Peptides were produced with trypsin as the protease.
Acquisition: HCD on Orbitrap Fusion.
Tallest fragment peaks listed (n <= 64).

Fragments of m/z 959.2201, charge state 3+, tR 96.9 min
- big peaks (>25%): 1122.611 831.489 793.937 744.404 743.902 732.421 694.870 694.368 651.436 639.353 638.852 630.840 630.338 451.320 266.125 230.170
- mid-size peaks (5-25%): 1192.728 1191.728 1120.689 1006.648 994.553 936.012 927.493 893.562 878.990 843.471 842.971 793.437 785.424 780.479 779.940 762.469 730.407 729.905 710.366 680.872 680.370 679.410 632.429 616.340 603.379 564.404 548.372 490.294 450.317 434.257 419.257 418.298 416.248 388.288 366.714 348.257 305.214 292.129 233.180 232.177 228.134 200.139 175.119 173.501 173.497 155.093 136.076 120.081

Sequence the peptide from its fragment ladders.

A precursor at m/z 959.2201 with charge 3+ means a neutral mass of 2874.638 Da.

y ladder (C-terminus first), start = water + proton (19.018):
y1 451.320: +432.302 = K(+304.21)
y2 564.404: +113.084 = L/I
y3 651.436: +87.032 = S
y4 780.479: +129.043 = E
y5 893.562: +113.083 = L/I
y6 1006.648: +113.086 = L/I
y7 1120.689: +114.041 = N
y8 1191.728: +71.039 = A
Subtract the last y ion from the whole peptide (MH+): 1683.92 = a stretch that the mass alone does not identify

b ions: N-terminus first, starting mass one proton (1.007):
b1 419.257: +418.250 = N with the terminal +304.21
b2 490.294: +71.037 = A
b3 603.379: +113.085 = L/I
b4 732.421: +129.042 = E
b5 831.489: +99.068 = V
b6 994.553: +163.064 = Y
b7 1122.611: +128.058 = Q

Given the precursor mass, the b ion at 1122.611 and the y ion at 1191.728 break bonds that are 562.31 apart: a stretch that the mass alone does not identify

So far the sequence reads [TMTpro]-NALEVYQ[gap 562.31]ANLLESLK[TMTpro], with masses in place of the unread parts. Read L as L or I.

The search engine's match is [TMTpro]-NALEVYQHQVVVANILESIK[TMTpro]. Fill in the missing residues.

562.31 Da is HQVVV, whose residues add up to 562.323.
Total: 2874.646 Da calculated, 2874.638 Da from the precursor.

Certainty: 0.99
Assignments:
451.320 y1
564.404 y2
651.436 y3
780.479 y4
893.562 y5
1006.648 y6
1120.689 y7
1191.728 y8
419.257 b1
490.294 b2
603.379 b3
732.421 b4
831.489 b5
994.553 b6
1122.611 b7
630.338 b8++
694.368 b9++
743.902 b10++
793.437 b11++
842.971 b12++
762.469 y4-H2O
200.139 int(QV-CO)
228.134 int(QV)
266.125 int(QH)
292.129 int(YQ)
136.076 imm Y
305.214 tag ion
630.840 b8++ isotope
694.870 b9++ isotope
744.404 b10++ isotope